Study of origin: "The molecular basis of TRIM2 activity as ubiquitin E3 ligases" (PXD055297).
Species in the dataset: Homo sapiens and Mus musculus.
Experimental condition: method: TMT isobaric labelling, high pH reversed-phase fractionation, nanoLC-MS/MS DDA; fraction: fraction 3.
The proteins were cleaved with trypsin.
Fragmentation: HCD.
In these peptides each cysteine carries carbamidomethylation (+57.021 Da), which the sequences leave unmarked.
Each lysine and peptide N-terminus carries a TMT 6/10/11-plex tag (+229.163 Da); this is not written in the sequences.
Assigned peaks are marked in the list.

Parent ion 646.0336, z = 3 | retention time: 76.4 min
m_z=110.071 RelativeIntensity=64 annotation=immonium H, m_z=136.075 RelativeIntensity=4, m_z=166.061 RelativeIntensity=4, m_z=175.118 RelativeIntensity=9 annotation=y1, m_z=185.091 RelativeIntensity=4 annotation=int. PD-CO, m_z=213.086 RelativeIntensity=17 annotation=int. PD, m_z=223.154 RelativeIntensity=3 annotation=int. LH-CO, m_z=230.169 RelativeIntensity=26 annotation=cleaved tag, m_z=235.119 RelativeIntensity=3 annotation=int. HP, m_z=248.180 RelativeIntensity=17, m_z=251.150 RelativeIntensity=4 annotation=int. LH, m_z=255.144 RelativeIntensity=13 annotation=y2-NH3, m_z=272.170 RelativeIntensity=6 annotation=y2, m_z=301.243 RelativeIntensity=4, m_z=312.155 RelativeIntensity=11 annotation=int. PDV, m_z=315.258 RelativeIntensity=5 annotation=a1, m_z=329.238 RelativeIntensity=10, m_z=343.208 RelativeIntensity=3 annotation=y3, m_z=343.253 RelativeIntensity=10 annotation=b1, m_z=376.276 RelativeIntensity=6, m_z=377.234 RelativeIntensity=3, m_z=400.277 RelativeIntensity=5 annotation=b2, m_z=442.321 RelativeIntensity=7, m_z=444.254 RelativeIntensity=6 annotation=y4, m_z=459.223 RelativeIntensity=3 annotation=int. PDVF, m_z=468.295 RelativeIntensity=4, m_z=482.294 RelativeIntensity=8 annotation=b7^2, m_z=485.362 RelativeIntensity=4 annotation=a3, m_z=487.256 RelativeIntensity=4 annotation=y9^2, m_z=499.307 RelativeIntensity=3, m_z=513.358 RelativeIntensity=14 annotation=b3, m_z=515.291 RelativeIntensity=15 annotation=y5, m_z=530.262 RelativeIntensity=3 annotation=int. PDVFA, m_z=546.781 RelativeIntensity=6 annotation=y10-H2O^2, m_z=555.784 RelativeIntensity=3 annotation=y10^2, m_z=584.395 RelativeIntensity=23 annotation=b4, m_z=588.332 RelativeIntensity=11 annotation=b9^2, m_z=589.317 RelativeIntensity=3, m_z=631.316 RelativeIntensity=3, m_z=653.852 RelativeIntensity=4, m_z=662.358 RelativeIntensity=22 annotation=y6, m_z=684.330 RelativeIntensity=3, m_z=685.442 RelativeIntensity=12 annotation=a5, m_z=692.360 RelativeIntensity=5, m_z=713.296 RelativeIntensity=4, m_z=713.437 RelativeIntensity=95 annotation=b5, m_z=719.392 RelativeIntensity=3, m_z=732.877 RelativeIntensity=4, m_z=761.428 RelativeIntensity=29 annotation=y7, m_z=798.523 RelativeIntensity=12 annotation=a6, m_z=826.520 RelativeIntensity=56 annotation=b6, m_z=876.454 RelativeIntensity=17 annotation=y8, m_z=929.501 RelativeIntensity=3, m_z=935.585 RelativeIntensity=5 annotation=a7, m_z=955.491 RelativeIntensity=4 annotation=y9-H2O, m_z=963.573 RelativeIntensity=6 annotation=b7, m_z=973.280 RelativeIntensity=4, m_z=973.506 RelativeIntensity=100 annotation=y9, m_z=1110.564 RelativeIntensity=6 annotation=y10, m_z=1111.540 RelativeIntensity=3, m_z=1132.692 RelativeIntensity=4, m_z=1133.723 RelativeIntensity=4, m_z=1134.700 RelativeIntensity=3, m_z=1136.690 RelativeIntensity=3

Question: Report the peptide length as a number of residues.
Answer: Peptide length = 16 residues.

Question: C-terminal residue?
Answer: Arginine [R].

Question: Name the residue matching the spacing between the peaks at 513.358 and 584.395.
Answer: A residue mass of 71.037, that of alanine (A), matches the observed gap of 71.037.

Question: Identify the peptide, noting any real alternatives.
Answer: IGLAELHPDVFATAPR
Confidence: 99%
Competing matches: none

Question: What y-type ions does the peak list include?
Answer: y1, y2, y3, y4, y5, y6, y7, y8, y9 and y10.